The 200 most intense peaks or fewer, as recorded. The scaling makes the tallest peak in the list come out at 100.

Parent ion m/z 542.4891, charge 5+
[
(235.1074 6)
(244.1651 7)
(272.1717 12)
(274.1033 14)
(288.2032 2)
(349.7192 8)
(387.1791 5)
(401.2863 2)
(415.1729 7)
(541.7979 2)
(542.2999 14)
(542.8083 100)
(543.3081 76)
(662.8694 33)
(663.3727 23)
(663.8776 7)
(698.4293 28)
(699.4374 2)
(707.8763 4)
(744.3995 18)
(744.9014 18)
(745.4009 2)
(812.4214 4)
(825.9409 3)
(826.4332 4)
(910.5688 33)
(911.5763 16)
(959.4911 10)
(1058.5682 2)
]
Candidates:
1) LKQNNVDFVYYGGYHPELGLILR (probable, 90%)
Calculated mass: 2707.4122 Da; Precursor error: -1.1 ppm; Matched intensity: 39%; Protein match: Branched-chain amino acids ABC transporter-periplasmic leucine binding subunit (livK, Q88NR4); Species: Pseudomonas putida; Neutral mass: 2707.409 Da; Order taken from the database: L1-D7, G12-H15, P16-L20, L22-R23
Peaks accounted for:
ion	m/z
y2	288.2032
y3	401.2863
y8	910.5688
y12++	662.8694
y13++	744.3995
y14++	825.9409
b7	812.4214
b8	959.4911
b9	1058.5682
int. GGYH	415.1729
y12++ M+1	663.3727
y12++ M+2	663.8776
y13++ M+1	744.9014
y13++ M+2	745.4009
y8 M+1	911.5763

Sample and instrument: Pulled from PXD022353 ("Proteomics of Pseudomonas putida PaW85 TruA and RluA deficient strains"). The sample was taken from Pseudomonas putida KT2440. Conditions of this sample: strain: PaW85 (KT2440 isogenic); material: whole cells; genotype: truA deletion; medium: M9 glucose + casamino acids; time: mid-log phase. Peptides were produced with trypsin as the protease. Acquisition was done on LTQ Orbitrap XL.